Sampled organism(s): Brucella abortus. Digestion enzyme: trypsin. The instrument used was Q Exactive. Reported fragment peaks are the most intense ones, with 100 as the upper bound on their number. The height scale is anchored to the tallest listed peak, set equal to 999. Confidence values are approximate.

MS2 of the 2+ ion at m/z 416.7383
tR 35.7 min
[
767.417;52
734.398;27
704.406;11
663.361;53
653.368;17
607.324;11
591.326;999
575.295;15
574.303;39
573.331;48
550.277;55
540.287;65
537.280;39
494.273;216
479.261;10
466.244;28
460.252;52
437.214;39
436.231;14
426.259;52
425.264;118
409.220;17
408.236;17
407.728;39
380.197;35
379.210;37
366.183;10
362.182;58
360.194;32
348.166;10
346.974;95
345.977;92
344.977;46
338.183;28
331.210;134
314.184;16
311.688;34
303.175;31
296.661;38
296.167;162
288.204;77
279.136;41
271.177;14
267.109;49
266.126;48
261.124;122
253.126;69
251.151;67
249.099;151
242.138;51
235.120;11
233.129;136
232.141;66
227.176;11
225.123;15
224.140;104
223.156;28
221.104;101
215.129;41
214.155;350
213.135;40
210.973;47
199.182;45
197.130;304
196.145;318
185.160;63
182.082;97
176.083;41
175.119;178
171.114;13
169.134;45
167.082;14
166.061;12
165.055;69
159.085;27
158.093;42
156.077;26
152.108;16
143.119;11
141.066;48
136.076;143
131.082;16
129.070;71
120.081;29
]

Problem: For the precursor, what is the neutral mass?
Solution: A neutral mass of 831.462 Da follows from (m/z − 1.00728) × 2.

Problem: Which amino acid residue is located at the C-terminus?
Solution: R (arginine).

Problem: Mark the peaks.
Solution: y1 +R 175.119, y2 +G 232.141, y3 +V 331.210, y4 +Y 494.273, y5 +P 591.326, y5 2+ 296.167, y6 +L 704.406, y1-NH3 158.093, y3-NH3 314.184, y5-NH3 574.303, b2-H2O 224.140, b2-NH3 225.123, a2 214.155, internal PY-CO 233.129, internal PY 261.124, internal PYV 360.194, imm Y 136.076

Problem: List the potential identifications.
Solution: QLPYVGR (confidence 99%)
Another precursor seems to contribute: EHLVNLDHLR/3 at m/z 415.90, with b2 267.109, y2 288.204, y3 425.264, b4 479.261, y4 540.287, y6 767.417